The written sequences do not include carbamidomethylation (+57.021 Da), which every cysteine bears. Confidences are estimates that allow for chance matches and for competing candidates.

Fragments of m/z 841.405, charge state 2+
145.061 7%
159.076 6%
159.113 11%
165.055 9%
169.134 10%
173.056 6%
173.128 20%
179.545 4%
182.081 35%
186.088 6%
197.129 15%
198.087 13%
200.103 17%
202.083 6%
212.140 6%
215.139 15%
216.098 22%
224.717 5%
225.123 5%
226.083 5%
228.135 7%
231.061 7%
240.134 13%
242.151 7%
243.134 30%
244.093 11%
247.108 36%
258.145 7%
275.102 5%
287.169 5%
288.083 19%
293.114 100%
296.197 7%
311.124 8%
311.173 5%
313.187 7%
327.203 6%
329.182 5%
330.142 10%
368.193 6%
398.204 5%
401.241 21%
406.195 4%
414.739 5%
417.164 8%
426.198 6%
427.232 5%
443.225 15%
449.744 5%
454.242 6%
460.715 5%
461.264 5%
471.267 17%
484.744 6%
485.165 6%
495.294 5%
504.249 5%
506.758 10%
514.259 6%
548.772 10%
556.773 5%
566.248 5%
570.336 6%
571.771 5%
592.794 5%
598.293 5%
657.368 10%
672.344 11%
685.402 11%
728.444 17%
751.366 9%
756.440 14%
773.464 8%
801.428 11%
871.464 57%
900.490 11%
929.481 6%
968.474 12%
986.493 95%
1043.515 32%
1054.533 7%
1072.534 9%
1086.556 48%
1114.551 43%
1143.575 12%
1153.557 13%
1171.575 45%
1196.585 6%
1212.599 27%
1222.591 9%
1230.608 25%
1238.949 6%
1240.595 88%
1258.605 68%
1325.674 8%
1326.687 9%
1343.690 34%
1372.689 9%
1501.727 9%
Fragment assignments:
  182.081 y1
  311.124 y2
  471.267 b4
  570.336 b5
  657.368 b6
  756.440 b7
  871.464 b8
  986.493 b9
  1043.515 b10
  1114.551 b11
  1171.575 b12
  1258.605 b13
  293.114 y2-H2O
  406.195 y3-H2O
  454.242 b4-NH3
  427.232 b8-H2O²⁺
  968.474 b9-H2O
  484.744 b9-H2O²⁺
  548.772 b11-H2O²⁺
  1153.557 b12-H2O
  1240.595 b13-H2O
  159.076 a2
  287.169 a3
  728.444 a7
  1086.556 a11
  1143.575 a12
  1230.608 a13
  145.061 GS internal
  173.056 DG internal
  186.088 GAG internal
  198.087 AGS-H2O internal
  215.139 IE-CO internal
  216.098 AGS internal
  225.123 IE-H2O internal
  231.061 DD internal
  240.134 EK-H2O internal
  243.134 IE internal
  244.093 DGA internal
  258.145 EK internal
  288.083 DDG internal
  329.182 AGSI internal
  417.164 SVDD internal
Best match: GEKRVSVDDGAGSIEY
Assignment confidence: confident
Mods: none
Calculated mass: 1680.7955 Da
Backbone bonds with an ion: 12 of 15
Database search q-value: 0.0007
Protein: rRNA 2'-O-methyltransferase fibrillarin (fib-1, Q22053)
Protein positions: 150-165
Species: Caenorhabditis elegans
Neutral mass: 1680.795 Da
Order not shown by the fragments: G1-R4

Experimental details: Species of origin: Caenorhabditis elegans. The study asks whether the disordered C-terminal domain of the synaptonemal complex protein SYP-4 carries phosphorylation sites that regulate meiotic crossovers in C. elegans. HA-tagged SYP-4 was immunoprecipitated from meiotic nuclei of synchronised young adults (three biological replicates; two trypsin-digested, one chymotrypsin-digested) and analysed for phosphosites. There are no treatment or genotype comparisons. Experimental condition: strain: syp-4::ha(ie29); gfp::cosa-1(meIs8); genotype: HA-tagged SYP-4, GFP-tagged COSA-1; material: meiotic nuclei from germline; time: young adult (48 hours after L1); medium: peptone-enriched nematode growth medium with E. coli OP50; treatment: bait: anti-HA antibody (SYP-4::HA); extract: anti-HA immunoprecipitation, in-gel digestion. Digestion was done with chymotrypsin.